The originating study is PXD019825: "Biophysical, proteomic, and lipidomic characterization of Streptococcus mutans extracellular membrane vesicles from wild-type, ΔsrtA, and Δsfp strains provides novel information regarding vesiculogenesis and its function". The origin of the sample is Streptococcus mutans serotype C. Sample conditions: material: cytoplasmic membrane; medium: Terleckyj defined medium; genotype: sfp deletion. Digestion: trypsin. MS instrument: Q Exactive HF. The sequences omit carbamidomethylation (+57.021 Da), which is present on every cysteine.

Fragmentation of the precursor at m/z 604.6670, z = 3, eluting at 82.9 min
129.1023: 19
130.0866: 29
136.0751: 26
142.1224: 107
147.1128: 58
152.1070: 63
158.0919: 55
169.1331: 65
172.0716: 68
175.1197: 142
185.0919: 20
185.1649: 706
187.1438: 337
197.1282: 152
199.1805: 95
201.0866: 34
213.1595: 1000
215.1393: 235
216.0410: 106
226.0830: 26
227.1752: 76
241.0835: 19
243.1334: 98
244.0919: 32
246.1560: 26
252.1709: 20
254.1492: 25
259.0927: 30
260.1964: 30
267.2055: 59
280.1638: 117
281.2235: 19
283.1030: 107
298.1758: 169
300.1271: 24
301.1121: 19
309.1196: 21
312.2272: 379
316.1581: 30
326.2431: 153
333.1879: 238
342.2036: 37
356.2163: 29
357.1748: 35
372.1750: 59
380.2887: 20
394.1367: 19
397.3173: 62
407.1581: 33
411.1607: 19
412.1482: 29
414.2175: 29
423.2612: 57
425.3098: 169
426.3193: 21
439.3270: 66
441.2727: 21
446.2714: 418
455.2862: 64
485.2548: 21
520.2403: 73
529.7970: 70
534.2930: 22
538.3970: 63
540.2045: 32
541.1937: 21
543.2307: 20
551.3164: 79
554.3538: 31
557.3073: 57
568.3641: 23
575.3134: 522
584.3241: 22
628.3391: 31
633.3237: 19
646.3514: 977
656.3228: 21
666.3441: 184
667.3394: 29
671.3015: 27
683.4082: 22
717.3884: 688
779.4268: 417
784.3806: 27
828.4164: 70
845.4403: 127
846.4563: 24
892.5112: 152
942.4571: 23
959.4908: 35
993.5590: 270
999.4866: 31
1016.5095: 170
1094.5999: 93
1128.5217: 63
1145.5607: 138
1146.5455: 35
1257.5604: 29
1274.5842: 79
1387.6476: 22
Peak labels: 158.09 y1-NH3 | 172.07 internal-GN | 175.12 y1 | 185.16 a2 | 199.18 internal-IL-CO | 201.09 internal-AE | 213.16 b2 | 215.14 internal-LE-CO | 227.18 internal-IL | 241.08 internal-EE-H2O | 243.13 internal-LE | 246.16 y2 | 259.09 internal-EE | 283.10 internal-EGN-H2O | 301.11 internal-EGN | 312.23 b3 | 316.16 y3-NH3 | 326.24 internal-LVI | 333.19 y3 | 356.22 internal-ILE | 372.18 internal-LEE | 397.32 a4 | 414.22 y8-H2O++ | 425.31 b4 | 439.33 internal-LVIL | 446.27 y4 | 455.29 internal-VILE | 538.40 b5 | 557.31 y5-H2O | 575.31 y5 | 628.34 y6-H2O | 646.35 y6 | 717.39 y7 | 828.42 y8-NH3 | 845.44 y8 | 942.46 y9-NH3 | 959.49 y9 | 999.49 y10-NH3 | 1016.51 y10 | 1128.52 y11-NH3 | 1145.56 y11 | 1257.56 y12-NH3 | 1274.58 y12
Peptide call: VLVILEEGNQAAELSAR [99%]
PTMs: none | Chemical formula: C78H134N22O27 | Precursor error: +0.2 ppm | Explained intensity: 68% | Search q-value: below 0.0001 | Protein: Large ribosomal subunit protein uL4 (rplD, A0AAX1K1J5) | Position in protein: 152-168 | Organism: Streptococcus mutans | Precursor neutral mass: 1810.979 Da | Order not shown by the fragments: V1-L2